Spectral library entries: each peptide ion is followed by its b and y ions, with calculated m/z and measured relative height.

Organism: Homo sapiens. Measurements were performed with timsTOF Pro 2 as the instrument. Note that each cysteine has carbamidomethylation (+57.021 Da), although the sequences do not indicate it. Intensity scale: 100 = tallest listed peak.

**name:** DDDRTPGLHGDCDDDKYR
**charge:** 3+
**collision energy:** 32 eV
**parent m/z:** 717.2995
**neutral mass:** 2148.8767
peak_mz | Rel. Int. | Ion
466.277 | 43.65 | y3
502.189 | 28.56 | b4
504.231 | 75.39 | b9++
532.741 | 100.00 | b10++
572.222 | 57.96 | y9++
581.304 | 86.52 | y4
590.255 | 43.65 | b11++
603.237 | 49.19 | b5
640.752 | 35.72 | y10++
696.331 | 55.57 | y5
774.331 | 37.30 | y13++
842.811 | 74.61 | b15++
870.395 | 36.50 | b8
971.389 | 30.15 | y7
988.390 | 44.43 | b17++
1143.437 | 7.14 | y9
1280.496 | 9.52 | y10

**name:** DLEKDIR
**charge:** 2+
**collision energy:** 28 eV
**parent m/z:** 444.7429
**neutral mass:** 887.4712
peak_mz | Rel. Int. | Ion
229.118 | 37.18 | b2
288.203 | 43.97 | y2
358.161 | 4.71 | b3
403.230 | 38.75 | y3
486.256 | 14.66 | b4
531.325 | 46.61 | y4
601.283 | 31.93 | b5
660.367 | 100.00 | y5
773.452 | 31.42 | y6

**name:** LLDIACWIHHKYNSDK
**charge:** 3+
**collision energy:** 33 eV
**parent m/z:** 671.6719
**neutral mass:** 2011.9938
peak_mz | Rel. Int. | Ion
227.175 | 13.73 | b2
342.202 | 28.83 | b3
349.172 | 2.37 | y3
446.220 | 7.77 | y7++
455.286 | 7.21 | b4
463.215 | 4.96 | y4
514.749 | 8.45 | y8++
526.324 | 5.18 | b5
571.291 | 8.45 | y9++
626.278 | 11.71 | y5
630.321 | 14.31 | b10++
664.331 | 8.11 | y10++
686.354 | 7.32 | b6
694.369 | 9.91 | b11++
744.346 | 18.81 | y11++
754.373 | 9.69 | y6
779.865 | 33.23 | y12++
836.407 | 25.22 | y13++
876.438 | 5.86 | b14++
891.432 | 20.28 | y7
893.920 | 100.00 | y14++
933.951 | 6.30 | b15++
950.462 | 20.84 | y15++
985.518 | 6.30 | b8
1028.491 | 10.02 | y8
1122.576 | 5.74 | b9
1141.575 | 5.97 | y9
1327.654 | 2.37 | y10